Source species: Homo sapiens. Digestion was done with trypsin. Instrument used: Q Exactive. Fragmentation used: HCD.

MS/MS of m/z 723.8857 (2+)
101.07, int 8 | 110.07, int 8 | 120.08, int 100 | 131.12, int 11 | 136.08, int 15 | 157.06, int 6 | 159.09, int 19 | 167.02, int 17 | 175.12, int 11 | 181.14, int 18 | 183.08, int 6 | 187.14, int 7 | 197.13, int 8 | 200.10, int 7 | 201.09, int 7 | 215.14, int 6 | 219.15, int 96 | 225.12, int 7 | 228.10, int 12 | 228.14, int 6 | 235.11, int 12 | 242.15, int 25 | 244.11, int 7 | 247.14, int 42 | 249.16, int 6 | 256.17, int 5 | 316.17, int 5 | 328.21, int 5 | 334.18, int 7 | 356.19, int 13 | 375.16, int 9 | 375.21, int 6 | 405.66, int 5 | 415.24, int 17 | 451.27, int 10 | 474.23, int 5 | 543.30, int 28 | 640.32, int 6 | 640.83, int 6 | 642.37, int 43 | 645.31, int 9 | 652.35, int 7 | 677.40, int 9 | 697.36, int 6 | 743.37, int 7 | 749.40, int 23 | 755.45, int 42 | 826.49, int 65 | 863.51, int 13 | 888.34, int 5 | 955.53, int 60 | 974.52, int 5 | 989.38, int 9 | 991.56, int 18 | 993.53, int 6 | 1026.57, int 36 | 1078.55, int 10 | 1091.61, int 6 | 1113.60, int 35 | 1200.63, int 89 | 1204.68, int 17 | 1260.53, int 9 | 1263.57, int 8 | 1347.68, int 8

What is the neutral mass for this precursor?
The m/z less the proton mass (1.00728), all multiplied by 2, is 1445.757 Da.

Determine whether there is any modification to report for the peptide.
Yes, report a heavy SILAC label on R13.

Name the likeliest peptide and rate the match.
VFSSAEALVQSFR[Label:13C(6)] (confidence 99%)

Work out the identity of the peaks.
181.14 = y1 +R[Label:13C(6)]; 328.21 = y2 +F; 415.24 = y3 +S; 543.30 = y4 +Q; 642.37 = y5 +V; 755.45 = y6 +L; 826.49 = y7 +A; 955.53 = y8 +E; 1026.57 = y9 +A; 1113.60 = y10 +S; 1200.63 = y11 +S; 247.14 = b2 +VF; 334.18 = b3 +S; 316.17 = b3-H2O; 219.15 = a2; 183.08 = internal-AE-H2O; 201.09 = internal-AE; 228.14 = internal-VQ; 235.11 = internal-FS; 101.07 = immonium Q; 120.08 = immonium F